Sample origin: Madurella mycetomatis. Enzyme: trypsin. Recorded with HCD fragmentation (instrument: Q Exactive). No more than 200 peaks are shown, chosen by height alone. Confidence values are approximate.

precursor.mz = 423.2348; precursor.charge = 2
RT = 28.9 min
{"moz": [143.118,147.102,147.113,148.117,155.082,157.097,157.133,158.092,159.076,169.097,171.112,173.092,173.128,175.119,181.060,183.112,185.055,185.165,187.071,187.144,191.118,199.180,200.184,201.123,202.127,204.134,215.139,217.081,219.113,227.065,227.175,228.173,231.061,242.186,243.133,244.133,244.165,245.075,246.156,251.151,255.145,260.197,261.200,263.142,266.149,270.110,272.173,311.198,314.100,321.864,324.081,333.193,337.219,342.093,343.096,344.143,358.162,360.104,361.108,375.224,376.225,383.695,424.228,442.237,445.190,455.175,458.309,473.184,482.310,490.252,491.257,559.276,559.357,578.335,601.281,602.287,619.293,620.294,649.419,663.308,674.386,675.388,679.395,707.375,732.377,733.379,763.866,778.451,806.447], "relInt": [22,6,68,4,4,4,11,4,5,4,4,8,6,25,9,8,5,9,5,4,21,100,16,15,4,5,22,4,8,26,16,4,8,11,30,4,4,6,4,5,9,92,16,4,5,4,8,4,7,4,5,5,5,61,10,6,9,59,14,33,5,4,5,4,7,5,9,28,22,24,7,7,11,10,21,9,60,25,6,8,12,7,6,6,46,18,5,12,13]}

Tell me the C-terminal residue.
That is lysine (K).

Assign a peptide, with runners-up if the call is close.
LLEDDLK
Confidence: 0.98

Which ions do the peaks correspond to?
mz,ion
147.113,y1
148.117,y1 13C
199.180,a2
200.184,a2 13C
215.139,int. LE-CO
217.081,int. ED-CO
227.065,int. ED-H2O
227.175,b2
231.061,int. DD
242.186,y2-H2O
243.133,int. LE
245.075,int. ED
260.197,y2
261.200,y2 13C
342.093,int. EDD-H2O
343.096,int. EDD-H2O 13C
344.143,int. DDL
358.162,int. LED
360.104,int. EDD
361.108,int. EDD 13C
375.224,y3
376.225,y3 13C
473.184,int. LEDD
490.252,y4
491.257,y4 13C
601.281,y5-H2O
602.287,y5-H2O 13C
619.293,y5
620.294,y5 13C
732.377,y6
733.379,y6 13C